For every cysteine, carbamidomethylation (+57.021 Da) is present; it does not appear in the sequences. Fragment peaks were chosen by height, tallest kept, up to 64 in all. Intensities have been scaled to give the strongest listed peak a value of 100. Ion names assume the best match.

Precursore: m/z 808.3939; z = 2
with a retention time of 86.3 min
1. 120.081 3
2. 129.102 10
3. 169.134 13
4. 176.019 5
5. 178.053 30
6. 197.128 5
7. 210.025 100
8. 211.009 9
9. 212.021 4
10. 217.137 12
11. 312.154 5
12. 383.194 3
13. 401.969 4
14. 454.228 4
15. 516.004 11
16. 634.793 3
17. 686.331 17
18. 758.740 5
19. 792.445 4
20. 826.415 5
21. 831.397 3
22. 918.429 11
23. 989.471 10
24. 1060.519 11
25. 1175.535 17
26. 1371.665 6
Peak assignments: y7 831.40, y8 918.43, y9 989.47, y10 1060.52, y11 1175.54, y13 1371.67, y13²⁺ 686.33, a2 217.14, internal PVDA 383.19
Leading candidate: MIPVDAASENLGNER
Certainty: 90%
Alternatives: none
Modified residues: none | Monoisotopic mass: 1614.7672 Da | Error: +3.8 ppm | Cleavages seen: 6 of 14 | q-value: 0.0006 | Neutral mass: 1614.773 Da | Order taken from the database: M1-I2, P3-V4, E9-R15

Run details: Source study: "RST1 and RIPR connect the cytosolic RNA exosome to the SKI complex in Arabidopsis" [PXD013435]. In terms of species, the sample is from Arabidopsis thaliana. Sample conditions: strain: Col-0; material: flower buds. Digestion of the proteins employed trypsin. These spectra were measured on Q Exactive.